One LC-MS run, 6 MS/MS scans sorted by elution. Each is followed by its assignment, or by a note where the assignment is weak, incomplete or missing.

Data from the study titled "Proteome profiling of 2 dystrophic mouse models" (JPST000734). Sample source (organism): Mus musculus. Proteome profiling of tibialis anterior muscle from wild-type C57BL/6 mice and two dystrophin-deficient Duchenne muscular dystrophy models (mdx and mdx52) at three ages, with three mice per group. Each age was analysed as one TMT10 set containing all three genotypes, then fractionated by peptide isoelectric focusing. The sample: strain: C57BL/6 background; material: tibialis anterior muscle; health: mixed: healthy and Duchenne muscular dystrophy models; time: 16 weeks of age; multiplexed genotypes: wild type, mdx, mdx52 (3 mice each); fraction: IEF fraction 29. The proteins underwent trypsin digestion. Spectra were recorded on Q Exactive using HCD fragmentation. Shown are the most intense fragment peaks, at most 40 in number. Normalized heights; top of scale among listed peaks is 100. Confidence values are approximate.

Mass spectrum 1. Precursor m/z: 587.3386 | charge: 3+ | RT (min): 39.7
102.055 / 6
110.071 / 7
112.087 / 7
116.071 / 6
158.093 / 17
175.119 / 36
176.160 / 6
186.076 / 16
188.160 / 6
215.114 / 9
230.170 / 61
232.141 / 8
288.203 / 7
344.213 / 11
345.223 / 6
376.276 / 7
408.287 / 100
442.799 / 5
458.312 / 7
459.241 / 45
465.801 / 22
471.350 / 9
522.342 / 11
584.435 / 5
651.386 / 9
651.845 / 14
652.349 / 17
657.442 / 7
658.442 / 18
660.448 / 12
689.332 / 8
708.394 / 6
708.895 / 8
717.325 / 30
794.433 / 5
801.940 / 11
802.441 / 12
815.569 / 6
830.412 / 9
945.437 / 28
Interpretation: (+229.16)-NDEELN(+0.98)K(+229.16)LLGR (near certain)
Mods: a TMT 6/10/11-plex tag on the N-terminus, deamidation on N6 and a TMT 6/10/11-plex tag on K7
Theoretical neutral mass: 1758.9882 Da
Precursor error: +3.3 ppm
Order not shown by the fragments: none
Identified fragments:
102.055 / 6 "E immonium"
110.071 / 7 "none"
112.087 / 7 "R-NH3 immonium"
116.071 / 6 "none"
158.093 / 17 "y(1)-NH3"
175.119 / 36 "y(1)"
176.160 / 6 "none"
186.076 / 16 "none"
188.160 / 6 "none"
215.114 / 9 "y(2)-NH3"
230.170 / 61 "whole tag"
232.141 / 8 "y(2)"
288.203 / 7 "none"
344.213 / 11 "b(1)"
345.223 / 6 "y(3)"
376.276 / 7 "none"
408.287 / 100 "y(5)++"
442.799 / 5 "none"
458.312 / 7 "y(4)"
459.241 / 45 "b(2)"
465.801 / 22 "y(6)++"
471.350 / 9 "internal K(+229.16)L"
522.342 / 11 "y(7)++"
584.435 / 5 "internal K(+229.16)LL"
651.386 / 9 "y(9)++"
651.845 / 14 "b(7)++"
652.349 / 17 "b(7)++ M+1"
657.442 / 7 "none"
658.442 / 18 "none"
660.448 / 12 "none"
689.332 / 8 "a(4)"
708.394 / 6 "b(8)++"
708.895 / 8 "y(10)++"
717.325 / 30 "b(4)"
794.433 / 5 "none"
801.940 / 11 "none"
802.441 / 12 "none"
815.569 / 6 "y(5)"
830.412 / 9 "b(5)"
945.437 / 28 "b(6)"

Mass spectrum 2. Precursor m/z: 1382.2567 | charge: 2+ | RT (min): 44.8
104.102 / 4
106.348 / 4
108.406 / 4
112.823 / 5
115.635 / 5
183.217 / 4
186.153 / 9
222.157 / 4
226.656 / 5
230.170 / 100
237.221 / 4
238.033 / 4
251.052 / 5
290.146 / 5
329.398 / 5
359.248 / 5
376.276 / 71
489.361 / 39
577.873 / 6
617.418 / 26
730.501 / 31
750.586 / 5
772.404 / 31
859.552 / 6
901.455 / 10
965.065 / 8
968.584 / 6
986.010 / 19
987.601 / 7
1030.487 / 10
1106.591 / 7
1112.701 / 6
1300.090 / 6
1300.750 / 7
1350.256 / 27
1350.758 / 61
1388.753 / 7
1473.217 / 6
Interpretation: (+229.16)-AQK(+100.02)DEEK(+229.16)M(+15.99)EIQEIQLK(+229.16) (very likely)
Mods: a TMT 6/10/11-plex tag on the N-terminus, succinylation on K3, a TMT 6/10/11-plex tag on K7, oxidation on M8 and a TMT 6/10/11-plex tag on K16
Theoretical neutral mass: 2762.4980 Da
Precursor error: +0.3 ppm
Order not shown by the fragments: A1-D4, K7-I10
Identified fragments:
104.102 / 4 "none"
106.348 / 4 "none"
108.406 / 4 "none"
112.823 / 5 "none"
115.635 / 5 "none"
183.217 / 4 "none"
186.153 / 9 "none"
222.157 / 4 "none"
226.656 / 5 "none"
230.170 / 100 "whole tag"
237.221 / 4 "none"
238.033 / 4 "none"
251.052 / 5 "none"
290.146 / 5 "none"
329.398 / 5 "none"
359.248 / 5 "y(1)-NH3"
376.276 / 71 "y(1)"
489.361 / 39 "y(2)"
577.873 / 6 "none"
617.418 / 26 "y(3)"
730.501 / 31 "y(4)"
750.586 / 5 "none"
772.404 / 31 "b(4)"
859.552 / 6 "y(5)"
901.455 / 10 "b(5)"
965.065 / 8 "none"
968.584 / 6 "none"
986.010 / 19 "none"
987.601 / 7 "y(6)"
1030.487 / 10 "b(6)"
1106.591 / 7 "none"
1112.701 / 6 "none"
1300.090 / 6 "none"
1300.750 / 7 "none"
1350.256 / 27 "precursor-CH4SO++"
1350.758 / 61 "precursor-CH4SO++ M+1"
1388.753 / 7 "none"
1473.217 / 6 "none"

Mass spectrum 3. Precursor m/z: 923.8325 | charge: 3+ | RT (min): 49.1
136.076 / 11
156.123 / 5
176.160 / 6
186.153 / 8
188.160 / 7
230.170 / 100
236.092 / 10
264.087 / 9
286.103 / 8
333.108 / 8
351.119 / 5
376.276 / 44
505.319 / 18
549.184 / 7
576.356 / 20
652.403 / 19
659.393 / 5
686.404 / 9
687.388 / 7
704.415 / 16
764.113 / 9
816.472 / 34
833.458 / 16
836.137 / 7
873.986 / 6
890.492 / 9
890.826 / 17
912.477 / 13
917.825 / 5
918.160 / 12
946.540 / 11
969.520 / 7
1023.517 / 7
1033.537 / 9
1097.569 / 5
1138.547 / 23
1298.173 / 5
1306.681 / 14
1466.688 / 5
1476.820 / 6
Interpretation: (+229.16)-YSESVK(+100.02)DAQEK(+229.16)LEQAEK(+229.16) (very likely)
Mods: a TMT 6/10/11-plex tag on the N-terminus, succinylation on K6, a TMT 6/10/11-plex tag on K11 and a TMT 6/10/11-plex tag on K17
Theoretical neutral mass: 2768.4689 Da
Precursor error: +2.5 ppm
Order not shown by the fragments: Y1-K6, A8-E10
Identified fragments:
136.076 / 11 "Y immonium"
156.123 / 5 "none"
176.160 / 6 "none"
186.153 / 8 "none"
188.160 / 7 "none"
230.170 / 100 "whole tag"
236.092 / 10 "none"
264.087 / 9 "none"
286.103 / 8 "none"
333.108 / 8 "none"
351.119 / 5 "none"
376.276 / 44 "y(1)"
505.319 / 18 "y(2)"
549.184 / 7 "none"
576.356 / 20 "y(3)"
652.403 / 19 "y(7)++"
659.393 / 5 "none"
686.404 / 9 "y(4)-H2O"
687.388 / 7 "y(4)-NH3"
704.415 / 16 "y(4)"
764.113 / 9 "none"
816.472 / 34 "y(10)++"
833.458 / 16 "y(5)"
836.137 / 7 "none"
873.986 / 6 "y(11)++"
890.492 / 9 "none"
890.826 / 17 "none"
912.477 / 13 "b(11)++"
917.825 / 5 "precursor-H2O+++"
918.160 / 12 "precursor-NH3+++"
946.540 / 11 "y(6)"
969.520 / 7 "none"
1023.517 / 7 "b(6)"
1033.537 / 9 "b(13)++"
1097.569 / 5 "b(14)++"
1138.547 / 23 "b(7)"
1298.173 / 5 "none"
1306.681 / 14 "none"
1466.688 / 5 "b(10)"
1476.820 / 6 "none"

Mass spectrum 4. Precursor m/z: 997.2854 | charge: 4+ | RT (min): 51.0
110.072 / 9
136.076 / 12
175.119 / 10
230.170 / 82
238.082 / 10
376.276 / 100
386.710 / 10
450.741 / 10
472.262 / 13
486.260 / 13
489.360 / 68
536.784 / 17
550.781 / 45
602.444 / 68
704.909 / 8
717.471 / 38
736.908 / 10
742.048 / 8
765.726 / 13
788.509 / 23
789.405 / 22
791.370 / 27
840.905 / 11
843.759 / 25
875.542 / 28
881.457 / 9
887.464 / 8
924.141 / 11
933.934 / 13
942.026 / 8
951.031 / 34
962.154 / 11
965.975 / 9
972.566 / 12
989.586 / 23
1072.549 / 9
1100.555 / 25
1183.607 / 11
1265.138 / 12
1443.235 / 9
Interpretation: (+229.16)-QREEQAEPD(-18.01)GTEVADK(+229.16)AAYLQNLNSADLLK(+229.16) (likely); (+229.16)-QREEQAEPDGT(-18.01)EVADK(+229.16)AAYLQNLNSADLLK(+229.16) (long shot); (+229.16)-QREEQAEPDGTE(-18.01)VADK(+229.16)AAYLQNLNSADLLK(+229.16) (long shot)
Localization is not certain.
Identified fragments (first sequence):
110.072 / 9 "none"
136.076 / 12 "Y immonium"
175.119 / 10 "none"
230.170 / 82 "whole tag"
238.082 / 10 "none"
376.276 / 100 "y(1)"
386.710 / 10 "b(4)++"
450.741 / 10 "b(5)++"
472.262 / 13 "none"
486.260 / 13 "b(6)++"
489.360 / 68 "y(2)"
536.784 / 17 "none"
550.781 / 45 "b(7)++"
602.444 / 68 "y(3)"
704.909 / 8 "none"
717.471 / 38 "y(4)"
736.908 / 10 "none"
742.048 / 8 "b(16)+++"
765.726 / 13 "b(17)+++"
788.509 / 23 "y(5)"
789.405 / 22 "b(18)+++"
791.370 / 27 "b(12)++"
840.905 / 11 "b(13)++"
843.759 / 25 "b(19)+++"
875.542 / 28 "y(6)"
881.457 / 9 "b(20)+++"
887.464 / 8 "none"
924.141 / 11 "b(21)+++"
933.934 / 13 "b(15)++"
942.026 / 8 "none"
951.031 / 34 "none"
962.154 / 11 "b(22)+++"
965.975 / 9 "none"
972.566 / 12 "y(7)-NH3"
989.586 / 23 "y(7)"
1072.549 / 9 "none"
1100.555 / 25 "b(7)"
1183.607 / 11 "b(18)++"
1265.138 / 12 "b(19)++"
1443.235 / 9 "none"

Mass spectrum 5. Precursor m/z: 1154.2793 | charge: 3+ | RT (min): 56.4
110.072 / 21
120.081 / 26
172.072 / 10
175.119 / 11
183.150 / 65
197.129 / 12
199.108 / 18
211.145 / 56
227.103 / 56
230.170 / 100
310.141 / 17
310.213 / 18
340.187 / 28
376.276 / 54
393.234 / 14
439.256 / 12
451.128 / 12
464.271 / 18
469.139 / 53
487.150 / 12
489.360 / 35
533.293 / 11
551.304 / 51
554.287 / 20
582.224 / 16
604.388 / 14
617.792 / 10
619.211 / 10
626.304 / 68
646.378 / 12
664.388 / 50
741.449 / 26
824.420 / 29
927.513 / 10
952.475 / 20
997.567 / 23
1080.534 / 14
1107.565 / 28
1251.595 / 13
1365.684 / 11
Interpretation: (+229.16)-YASIC(+57.02)QQNGIVPIVEPEILPD(-18.01)GDHDLK(+229.16) (toss-up); (+229.16)-YASIC(+57.02)QQNGIVPIVEPEILPDGD(-18.01)HDLK(+229.16) (toss-up)
Localization is not certain.
Identified fragments (first sequence):
110.072 / 21 "H immonium"
120.081 / 26 "none"
172.072 / 10 "none"
175.119 / 11 "none"
183.150 / 65 "none"
197.129 / 12 "none"
199.108 / 18 "none"
211.145 / 56 "none"
227.103 / 56 "none"
230.170 / 100 "whole tag"
310.141 / 17 "none"
310.213 / 18 "internal IVP"
340.187 / 28 "internal PEI"
376.276 / 54 "y(1)"
393.234 / 14 "b(1)"
439.256 / 12 "internal PIVE"
451.128 / 12 "none"
464.271 / 18 "b(2)"
469.139 / 53 "none"
487.150 / 12 "none"
489.360 / 35 "y(2)"
533.293 / 11 "b(3)-H2O"
551.304 / 51 "b(3)"
554.287 / 20 "y(8)++"
582.224 / 16 "none"
604.388 / 14 "y(3)"
617.792 / 10 "none"
619.211 / 10 "internal PD(-18.01)GDHD"
626.304 / 68 "none"
646.378 / 12 "b(4)-H2O"
664.388 / 50 "b(4)"
741.449 / 26 "y(4)"
824.420 / 29 "b(5)"
927.513 / 10 "none"
952.475 / 20 "b(6)"
997.567 / 23 "none"
1080.534 / 14 "b(7)"
1107.565 / 28 "y(8)"
1251.595 / 13 "b(9)"
1365.684 / 11 "none"

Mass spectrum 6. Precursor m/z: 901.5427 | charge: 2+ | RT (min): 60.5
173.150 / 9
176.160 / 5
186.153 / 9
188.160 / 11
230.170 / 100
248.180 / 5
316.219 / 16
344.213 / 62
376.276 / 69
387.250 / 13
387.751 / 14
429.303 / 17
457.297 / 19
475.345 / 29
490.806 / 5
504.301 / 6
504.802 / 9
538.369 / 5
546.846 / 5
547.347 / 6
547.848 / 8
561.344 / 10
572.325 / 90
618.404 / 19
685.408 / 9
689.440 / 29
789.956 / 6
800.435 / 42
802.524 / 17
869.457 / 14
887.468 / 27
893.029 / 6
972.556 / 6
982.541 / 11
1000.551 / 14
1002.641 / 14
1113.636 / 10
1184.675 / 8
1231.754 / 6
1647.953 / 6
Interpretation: (+229.16)-NLDLDSIIAE(+14.02)VK(+229.16) (very likely)
Mods: a TMT 6/10/11-plex tag on the N-terminus, methylation on E10 and a TMT 6/10/11-plex tag on K12
Theoretical neutral mass: 1801.0603 Da
Precursor error: +5.9 ppm
Order not shown by the fragments: none
Identified fragments:
173.150 / 9 "none"
176.160 / 5 "none"
186.153 / 9 "none"
188.160 / 11 "none"
230.170 / 100 "whole tag"
248.180 / 5 "none"
316.219 / 16 "a(1)"
344.213 / 62 "b(1)"
376.276 / 69 "y(1)"
387.250 / 13 "none"
387.751 / 14 "none"
429.303 / 17 "a(2)"
457.297 / 19 "b(2)"
475.345 / 29 "y(2)"
490.806 / 5 "none"
504.301 / 6 "none"
504.802 / 9 "none"
538.369 / 5 "none"
546.846 / 5 "none"
547.347 / 6 "none"
547.848 / 8 "none"
561.344 / 10 "none"
572.325 / 90 "b(3)"
618.404 / 19 "y(3)"
685.408 / 9 "b(4)"
689.440 / 29 "y(4)"
789.956 / 6 "none"
800.435 / 42 "b(5)"
802.524 / 17 "y(5)"
869.457 / 14 "b(6)-H2O"
887.468 / 27 "b(6)"
893.029 / 6 "precursor-NH3++"
972.556 / 6 "a(7)"
982.541 / 11 "b(7)-H2O"
1000.551 / 14 "b(7)"
1002.641 / 14 "y(7)"
1113.636 / 10 "b(8)"
1184.675 / 8 "b(9)"
1231.754 / 6 "none"
1647.953 / 6 "none"